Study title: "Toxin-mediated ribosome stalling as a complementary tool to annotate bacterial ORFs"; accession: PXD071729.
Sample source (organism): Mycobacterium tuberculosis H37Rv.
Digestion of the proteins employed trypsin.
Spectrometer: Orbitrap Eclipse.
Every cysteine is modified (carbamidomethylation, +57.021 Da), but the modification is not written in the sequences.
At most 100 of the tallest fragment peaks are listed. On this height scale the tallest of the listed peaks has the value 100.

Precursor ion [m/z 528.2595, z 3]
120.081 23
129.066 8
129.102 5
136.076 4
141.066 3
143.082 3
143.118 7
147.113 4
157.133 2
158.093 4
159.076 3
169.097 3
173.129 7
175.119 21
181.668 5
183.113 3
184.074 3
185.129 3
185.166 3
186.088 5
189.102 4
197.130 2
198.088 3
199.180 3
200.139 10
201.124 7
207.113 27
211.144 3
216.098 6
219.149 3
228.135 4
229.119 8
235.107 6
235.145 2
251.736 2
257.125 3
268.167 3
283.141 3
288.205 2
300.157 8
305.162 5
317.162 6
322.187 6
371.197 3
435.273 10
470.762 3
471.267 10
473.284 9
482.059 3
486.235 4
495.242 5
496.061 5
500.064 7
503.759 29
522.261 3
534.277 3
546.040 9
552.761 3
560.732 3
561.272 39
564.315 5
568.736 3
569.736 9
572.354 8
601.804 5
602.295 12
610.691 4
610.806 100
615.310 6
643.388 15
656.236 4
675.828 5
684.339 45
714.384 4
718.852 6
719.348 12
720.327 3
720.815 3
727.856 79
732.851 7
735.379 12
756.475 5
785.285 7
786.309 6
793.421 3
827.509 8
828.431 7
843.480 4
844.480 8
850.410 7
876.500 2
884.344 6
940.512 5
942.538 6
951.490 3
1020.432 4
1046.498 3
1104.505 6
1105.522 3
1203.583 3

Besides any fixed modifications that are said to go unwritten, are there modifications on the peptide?
No, nothing to report.

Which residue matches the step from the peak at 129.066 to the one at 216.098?
The spacing of 87.032 matches serine (S), whose residue mass is 87.032.

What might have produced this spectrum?
GASFVDRDGNELFR
Confidence: almost certain, 99%

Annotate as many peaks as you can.
F immonium 120.081; b2 129.066; int AS-H2O 141.066; y1-NH3 158.093; int AS 159.076; y1 175.119; b3-H2O 198.088; int SF-CO 207.113; b3 216.098; int SF 235.107; y2-NH3 305.162; y2 322.187; y3 435.273; int VDRD 486.235; y8-NH3++ 495.242; y8++ 503.759; precursor-H2O+++ 522.261; y9-NH3++ 552.761; y9++ 561.272; y4 564.315; y10-H2O++ 601.804; y10-NH3++ 602.295; y10++ 610.806; y11-NH3++ 675.828; y11++ 684.339; y12-H2O++ 718.852; y12-NH3++ 719.348; y12++ 727.856; y6 735.379; y7 850.410; y9-NH3 1104.505; y10-NH3 1203.583
Likely also present: IDALAVGLQR [z=2] - b2 229.119; b3 300.157; y4 473.284; y5 572.354; y6 643.388; y7 756.475; y8 827.509; y9 942.538